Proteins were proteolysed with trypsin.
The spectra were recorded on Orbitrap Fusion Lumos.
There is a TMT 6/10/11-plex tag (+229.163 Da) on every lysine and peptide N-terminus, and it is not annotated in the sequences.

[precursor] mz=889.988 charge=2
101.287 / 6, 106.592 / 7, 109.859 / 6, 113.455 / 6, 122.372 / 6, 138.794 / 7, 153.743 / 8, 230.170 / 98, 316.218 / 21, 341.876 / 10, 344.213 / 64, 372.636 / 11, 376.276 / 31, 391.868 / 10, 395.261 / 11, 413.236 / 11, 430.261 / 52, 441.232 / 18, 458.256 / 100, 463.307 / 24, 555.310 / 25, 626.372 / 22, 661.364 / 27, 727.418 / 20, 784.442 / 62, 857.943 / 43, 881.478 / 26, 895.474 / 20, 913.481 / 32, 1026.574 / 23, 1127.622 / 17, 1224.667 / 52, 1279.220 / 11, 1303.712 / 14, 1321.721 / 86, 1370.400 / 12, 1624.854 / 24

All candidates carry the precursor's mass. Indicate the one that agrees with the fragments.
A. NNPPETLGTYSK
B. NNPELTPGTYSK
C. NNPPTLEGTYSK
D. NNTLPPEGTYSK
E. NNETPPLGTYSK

C
Matched fragment ions of the b and y series: 12 for A, 12 for B, 14 for C, 10 for D and 9 for E.

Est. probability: 0.99
Fragment matches: 376.276 y1, 463.307 y2, 626.372 y3, 727.418 y4, 784.442 y5, 913.481 y6, 1026.574 y7, 1127.622 y8, 1224.667 y9, 1321.721 y10, 661.364 y10^2, 344.213 b1, 458.256 b2, 555.310 b3, 895.474 y6-H2O, 1303.712 y10-H2O, 441.232 b2-NH3, 316.218 a1, 430.261 a2, 881.478 precursor-NH3^2, 230.170 tag ion